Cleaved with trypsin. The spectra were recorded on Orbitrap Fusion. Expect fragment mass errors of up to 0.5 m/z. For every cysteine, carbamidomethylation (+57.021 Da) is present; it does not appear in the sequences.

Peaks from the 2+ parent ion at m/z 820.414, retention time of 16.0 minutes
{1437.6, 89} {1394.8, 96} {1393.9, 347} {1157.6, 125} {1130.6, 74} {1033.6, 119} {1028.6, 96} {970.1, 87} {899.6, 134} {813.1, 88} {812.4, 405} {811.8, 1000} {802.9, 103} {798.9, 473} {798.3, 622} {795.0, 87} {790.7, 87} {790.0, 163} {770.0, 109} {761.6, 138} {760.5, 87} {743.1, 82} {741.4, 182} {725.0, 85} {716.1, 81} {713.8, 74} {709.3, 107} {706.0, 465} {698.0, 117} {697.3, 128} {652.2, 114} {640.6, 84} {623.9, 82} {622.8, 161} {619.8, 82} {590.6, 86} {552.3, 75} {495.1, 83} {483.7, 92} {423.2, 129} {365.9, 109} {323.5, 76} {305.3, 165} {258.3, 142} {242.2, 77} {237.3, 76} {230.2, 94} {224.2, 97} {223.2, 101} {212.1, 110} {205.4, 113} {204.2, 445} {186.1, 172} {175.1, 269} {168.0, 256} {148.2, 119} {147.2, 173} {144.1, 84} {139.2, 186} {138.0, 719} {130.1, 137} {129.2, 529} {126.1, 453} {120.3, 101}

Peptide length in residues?
13 residues in total.

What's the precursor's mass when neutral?
That works out to 1638.813 Da: (m/z − 1.00728) × 2.

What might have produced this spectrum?
TKPREEQFNSTFR, 99%

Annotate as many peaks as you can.
811.8: p-H2O++
706.0: y11++
175.1: y1
741.4: b6
899.6: y7
423.2: y3
1157.6: y9
212.1: b2-H2O
770.0: y12++
120.3: F immonium
1028.6: y8
230.2: b2
1130.6: b9

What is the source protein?
Immunoglobulin heavy constant gamma 2 (IGHG2, P01859), residues 168 to 180.

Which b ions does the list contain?
b2, b6 and b9.

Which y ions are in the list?
y1, y3, y7, y8, y9, y11 and y12.